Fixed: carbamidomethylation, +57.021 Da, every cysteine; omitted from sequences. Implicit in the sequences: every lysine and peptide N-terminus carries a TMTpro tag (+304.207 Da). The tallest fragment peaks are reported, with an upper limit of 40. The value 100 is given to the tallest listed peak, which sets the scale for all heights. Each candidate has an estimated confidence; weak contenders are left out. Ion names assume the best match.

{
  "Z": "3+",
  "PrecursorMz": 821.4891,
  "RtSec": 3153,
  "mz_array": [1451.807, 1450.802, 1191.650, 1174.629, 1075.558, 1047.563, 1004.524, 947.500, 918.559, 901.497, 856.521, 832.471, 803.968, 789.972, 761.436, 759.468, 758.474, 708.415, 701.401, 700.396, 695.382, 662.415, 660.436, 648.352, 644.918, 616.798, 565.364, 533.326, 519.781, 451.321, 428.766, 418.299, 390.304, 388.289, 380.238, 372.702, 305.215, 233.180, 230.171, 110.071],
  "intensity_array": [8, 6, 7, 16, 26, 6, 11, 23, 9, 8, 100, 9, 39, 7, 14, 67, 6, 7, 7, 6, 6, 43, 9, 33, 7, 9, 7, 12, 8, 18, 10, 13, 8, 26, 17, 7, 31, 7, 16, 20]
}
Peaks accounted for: whole tag at 305.22, y4++ at 380.24, a1+ at 390.30, b1+ at 418.30, y5++ at 428.77, y1+ at 451.32, b2+ at 533.33, y2+ at 565.36, y6++ at 644.92, b3+ at 648.35, int. GAVK at 660.44, y3+ at 662.42, y9++ at 758.47, y4+ at 759.47, b4+ at 761.44, b10++ at 803.97, b5+ at 832.47, y5+ at 856.52, b6+ at 947.50, b7+ at 1004.52, a8+ at 1047.56, b8+ at 1075.56, b9+ at 1174.63
Best hit: IDDIADGAVKPPPNK
ID confidence: firm, 99%
PTMs: only the fixed ones
Calculated monoisotopic mass: 2461.4362 Da
Intensity explained: 76%
Bond coverage: 14 of 14
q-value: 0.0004
Source protein: Hepatoma-derived growth factor-related protein 2 (HDGFL2, Q7Z4V5)
Residues: 25-39
Taxon: Homo sapiens
Neutral mass: 2461.445 Da

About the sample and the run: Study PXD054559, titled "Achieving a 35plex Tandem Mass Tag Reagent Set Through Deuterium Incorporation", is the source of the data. The biological source of the sample is Homo sapiens. Recorded for this sample: material: cells. Protease for the digest: trypsin. Fragmentation technique: HCD.